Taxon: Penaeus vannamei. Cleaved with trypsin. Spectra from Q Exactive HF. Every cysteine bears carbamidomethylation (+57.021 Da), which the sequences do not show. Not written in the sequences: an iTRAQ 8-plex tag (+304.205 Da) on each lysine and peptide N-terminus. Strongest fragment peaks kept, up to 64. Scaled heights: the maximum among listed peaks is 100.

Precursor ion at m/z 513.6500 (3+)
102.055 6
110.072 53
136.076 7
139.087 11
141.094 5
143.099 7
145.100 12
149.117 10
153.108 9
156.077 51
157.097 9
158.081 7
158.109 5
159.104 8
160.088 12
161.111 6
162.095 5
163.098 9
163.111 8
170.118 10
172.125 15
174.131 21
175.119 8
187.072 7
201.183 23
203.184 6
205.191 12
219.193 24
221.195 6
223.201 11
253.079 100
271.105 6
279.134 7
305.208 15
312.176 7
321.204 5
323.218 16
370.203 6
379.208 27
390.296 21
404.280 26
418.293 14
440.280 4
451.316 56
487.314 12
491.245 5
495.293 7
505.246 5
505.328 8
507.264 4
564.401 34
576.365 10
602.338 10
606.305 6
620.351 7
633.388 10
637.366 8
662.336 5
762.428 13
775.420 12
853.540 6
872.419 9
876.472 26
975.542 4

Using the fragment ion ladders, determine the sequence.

Given a precursor m/z of 513.6500 and a charge of 3+, the neutral mass equals 1537.928 Da.

Reading the b ions from the N-terminus, with a proton (1.007) as the start:
b1 404.280: +403.273 = V with the terminal +304.21
b2 505.328: +101.048 = T
b3 576.365: +71.037 = A
b4 633.388: +57.023 = G
b5 762.428: +129.040 = E
b6 876.472: +114.044 = N
b7 975.542: +99.070 = V
From the end of the b ladder to the whole peptide (MH+, less water): 545.38 = maybe K(+304.21) + L/I; order not shown

Result: VTAGENV(545.38 Da), incomplete where a mass is shown.

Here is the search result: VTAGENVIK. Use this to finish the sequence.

Gap 545.38 -> IK(itraq8) (545.384)
Its calculated mass is 1537.929 Da, and the precursor gives 1537.928.

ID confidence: near certain, 99%
Ion assignments: imm. E = 102.055; b1 = 404.280; y1 = 451.316; b2-H2O = 487.314; b2 = 505.328; y2 = 564.401; b3 = 576.365; b4 = 633.388; b5 = 762.428; b6 = 876.472; b7 = 975.542